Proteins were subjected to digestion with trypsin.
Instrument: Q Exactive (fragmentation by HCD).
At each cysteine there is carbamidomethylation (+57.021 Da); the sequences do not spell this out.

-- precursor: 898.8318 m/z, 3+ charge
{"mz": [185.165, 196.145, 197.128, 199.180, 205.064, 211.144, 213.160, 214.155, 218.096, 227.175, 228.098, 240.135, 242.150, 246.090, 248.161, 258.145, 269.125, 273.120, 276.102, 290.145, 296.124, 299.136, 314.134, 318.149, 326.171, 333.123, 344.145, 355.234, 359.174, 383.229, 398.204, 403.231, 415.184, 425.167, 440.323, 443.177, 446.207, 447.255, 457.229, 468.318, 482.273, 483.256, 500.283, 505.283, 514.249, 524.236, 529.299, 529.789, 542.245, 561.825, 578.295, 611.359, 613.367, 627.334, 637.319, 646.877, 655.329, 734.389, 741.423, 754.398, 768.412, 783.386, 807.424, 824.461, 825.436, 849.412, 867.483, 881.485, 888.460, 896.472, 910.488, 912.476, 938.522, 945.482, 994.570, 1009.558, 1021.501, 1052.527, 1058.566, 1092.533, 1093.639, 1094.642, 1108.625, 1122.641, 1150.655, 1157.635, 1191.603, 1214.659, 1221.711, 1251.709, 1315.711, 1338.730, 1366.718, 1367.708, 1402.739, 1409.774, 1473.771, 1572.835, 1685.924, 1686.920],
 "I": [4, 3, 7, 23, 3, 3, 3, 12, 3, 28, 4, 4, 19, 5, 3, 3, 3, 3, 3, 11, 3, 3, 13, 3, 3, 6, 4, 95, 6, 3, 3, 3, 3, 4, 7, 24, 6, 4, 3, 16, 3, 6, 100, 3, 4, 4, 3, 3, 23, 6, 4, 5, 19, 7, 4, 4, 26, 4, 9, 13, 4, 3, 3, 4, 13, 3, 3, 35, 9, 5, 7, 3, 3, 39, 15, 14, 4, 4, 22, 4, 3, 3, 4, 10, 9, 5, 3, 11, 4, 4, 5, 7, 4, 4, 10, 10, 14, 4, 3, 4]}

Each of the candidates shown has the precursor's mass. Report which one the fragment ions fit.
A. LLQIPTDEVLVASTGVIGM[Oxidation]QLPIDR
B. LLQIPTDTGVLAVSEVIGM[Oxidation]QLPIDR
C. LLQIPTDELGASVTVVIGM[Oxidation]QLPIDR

Which one? A, LLQIPTDEVLVASTGVIGM[Oxidation]QLPIDR. b and y ions matched: 23 for A, 13 for B and 14 for C.

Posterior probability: 99%
Ions assigned:
  290.145 y2
  403.231 y3
  500.283 y4
  613.367 y5
  741.423 y6
  888.460 y7
  945.482 y8
  1058.566 y9
  529.789 y9++
  1157.635 y10
  1214.659 y11
  1315.711 y12
  1402.739 y13
  1473.771 y14
  1572.835 y15
  1685.924 y16
  227.175 b2
  355.234 b3
  468.318 b4
  910.488 b8
  1009.558 b9
  1122.641 b10
  1221.711 b11
  273.120 y2-NH3
  482.273 y4-H2O
  483.256 y4-NH3
  824.461 y7-CH4SO
  881.485 y8-CH4SO
  994.570 y9-CH4SO
  1093.639 y10-CH4SO
  1150.655 y11-CH4SO
  1251.709 y12-CH4SO
  1338.730 y13-CH4SO
  1409.774 y14-CH4SO
  199.180 a2
  440.323 a4
  1094.642 a10
  185.165 internal-VL-CO
  205.064 internal-GM[Oxidation]
  211.144 internal-IP
  213.160 internal-VL
  214.155 internal-LQ-CO
  240.135 internal-VAS-H2O
  242.150 internal-LQ
  258.145 internal-VAS
  276.102 internal-M[Oxidation]Q
  296.124 internal-PTD-H2O
  314.134 internal-PTD
  318.149 internal-IGM[Oxidation]
  326.171 internal-PID
  333.123 internal-GM[Oxidation]Q
  344.145 internal-DEV
  443.177 internal-PTDE
  446.207 internal-IGM[Oxidation]Q
  457.229 internal-DEVL
  542.245 internal-PTDEV
  655.329 internal-PTDEVL
  1686.920 y16 M+1